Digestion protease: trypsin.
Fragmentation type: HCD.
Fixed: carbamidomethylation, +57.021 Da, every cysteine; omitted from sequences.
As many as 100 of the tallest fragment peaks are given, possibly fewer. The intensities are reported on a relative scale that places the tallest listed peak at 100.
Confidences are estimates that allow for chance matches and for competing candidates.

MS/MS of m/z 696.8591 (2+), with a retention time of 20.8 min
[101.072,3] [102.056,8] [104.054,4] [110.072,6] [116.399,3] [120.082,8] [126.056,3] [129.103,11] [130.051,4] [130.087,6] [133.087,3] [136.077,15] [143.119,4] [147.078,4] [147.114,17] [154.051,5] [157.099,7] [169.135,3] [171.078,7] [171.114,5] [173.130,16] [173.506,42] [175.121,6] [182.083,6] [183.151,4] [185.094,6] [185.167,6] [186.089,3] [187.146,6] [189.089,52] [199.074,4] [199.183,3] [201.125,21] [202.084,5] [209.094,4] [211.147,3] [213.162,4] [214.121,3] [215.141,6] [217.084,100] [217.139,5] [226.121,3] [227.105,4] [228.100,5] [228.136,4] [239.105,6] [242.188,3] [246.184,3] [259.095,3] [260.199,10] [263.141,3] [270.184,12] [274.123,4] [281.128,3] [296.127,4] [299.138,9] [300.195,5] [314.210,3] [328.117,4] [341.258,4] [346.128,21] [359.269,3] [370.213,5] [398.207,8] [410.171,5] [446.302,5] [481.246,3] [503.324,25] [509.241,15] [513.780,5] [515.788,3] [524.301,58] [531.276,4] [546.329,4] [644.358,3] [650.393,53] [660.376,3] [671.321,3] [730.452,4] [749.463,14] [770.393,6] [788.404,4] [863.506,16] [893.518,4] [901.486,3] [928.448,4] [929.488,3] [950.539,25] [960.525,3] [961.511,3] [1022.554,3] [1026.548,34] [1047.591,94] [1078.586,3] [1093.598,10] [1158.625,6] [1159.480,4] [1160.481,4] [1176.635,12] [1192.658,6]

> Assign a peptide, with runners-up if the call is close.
{"SEEPSNVFGSVLK": "99%"}

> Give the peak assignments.
immonium E at 102.056, immonium F at 120.082, y1-H2O at 129.103, y1-NH3 at 130.087, y1 at 147.114, internal PS-CO at 157.099, internal PS at 185.094, internal VL-CO at 185.167, a2 at 189.089, b2-H2O at 199.074, internal SN at 202.084, internal EP-H2O at 209.094, internal VL at 213.162, internal NV at 214.121, b2 at 217.084, internal EP at 227.105, y2-H2O at 242.188, internal EE at 259.095, y2 at 260.199, internal PSN-H2O at 281.128, internal PSN at 299.138, internal SVL at 300.195, b3-H2O at 328.117, y3-H2O at 341.258, b3 at 346.128, y3 at 359.269, internal PSNV at 398.207, y4 at 446.302, y5 at 503.324, y10-NH3(2+) at 515.788, y10(2+) at 524.301, y6 at 650.393, y7 at 749.463, y8 at 863.506, y9 at 950.539, y10 at 1047.591, y11-H2O at 1158.625, y11 at 1176.635

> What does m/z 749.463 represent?
m/z: 749.463 | Ion: y7 | Description: the last 7 residues (VFGSVLK), charge 1+

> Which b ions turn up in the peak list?
b2 and b3.